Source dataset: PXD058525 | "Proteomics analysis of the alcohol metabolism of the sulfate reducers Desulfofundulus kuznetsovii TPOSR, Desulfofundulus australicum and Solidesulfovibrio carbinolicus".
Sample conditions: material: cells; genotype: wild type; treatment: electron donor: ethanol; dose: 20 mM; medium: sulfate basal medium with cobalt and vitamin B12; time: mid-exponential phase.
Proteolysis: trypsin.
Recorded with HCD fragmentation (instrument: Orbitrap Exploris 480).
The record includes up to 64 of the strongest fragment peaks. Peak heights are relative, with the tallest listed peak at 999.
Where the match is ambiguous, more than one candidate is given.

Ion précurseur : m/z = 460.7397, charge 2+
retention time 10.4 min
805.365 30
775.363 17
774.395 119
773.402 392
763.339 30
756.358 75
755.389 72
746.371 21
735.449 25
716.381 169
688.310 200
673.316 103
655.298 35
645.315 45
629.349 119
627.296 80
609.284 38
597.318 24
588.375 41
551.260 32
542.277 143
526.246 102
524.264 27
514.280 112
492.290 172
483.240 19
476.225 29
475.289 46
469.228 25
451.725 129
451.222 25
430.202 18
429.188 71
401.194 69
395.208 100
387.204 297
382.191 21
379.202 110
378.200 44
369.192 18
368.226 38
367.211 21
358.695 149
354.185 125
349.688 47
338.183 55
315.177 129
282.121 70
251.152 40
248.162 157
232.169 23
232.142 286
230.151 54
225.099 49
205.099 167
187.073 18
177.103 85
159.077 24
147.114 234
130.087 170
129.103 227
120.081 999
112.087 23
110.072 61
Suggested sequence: FGSHLMTK 0.99
PTMs: none | Elemental formula: C41H65N11O11S | Calculated monoisotopic mass: 919.4586 Da | Precursor mass error: +6.8 ppm | Bond coverage: 7 of 7 | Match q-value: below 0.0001 | Protein match: Small ribosomal subunit protein uS7 (rpsG, A0A4P6HMJ3) | Residues: 18-25 | Order not fixed by the main ion series: none
Annotated peaks: 147.114 is y1+, 248.162 is y2+, 379.202 is y3+, 492.290 is y4+, 629.349 is y5+, 315.177 is y5++, 716.381 is y6+, 358.695 is y6++, 773.402 is y7+, 387.204 is y7++, 205.099 is b2+, 429.188 is b4+, 542.277 is b5+, 673.316 is b6+, 129.103 is y1-H2O+, 130.087 is y1-NH3+, 230.151 is y2-H2O+, 349.688 is y6-H2O++, 755.389 is y7-H2O+, 378.200 is y7-H2O++, 524.264 is b5-H2O+, 756.358 is b7-H2O+, 177.103 is a2+, 401.194 is a4+, 514.280 is a5+, 225.099 is internal SH, 251.152 is internal HL, 282.121 is internal GSH, 338.183 is internal SHL, 382.191 is internal HLM, 395.208 is internal GSHL, 469.228 is internal SHLM, 483.240 is internal HLMT, 110.072 is imm H, 120.081 is imm F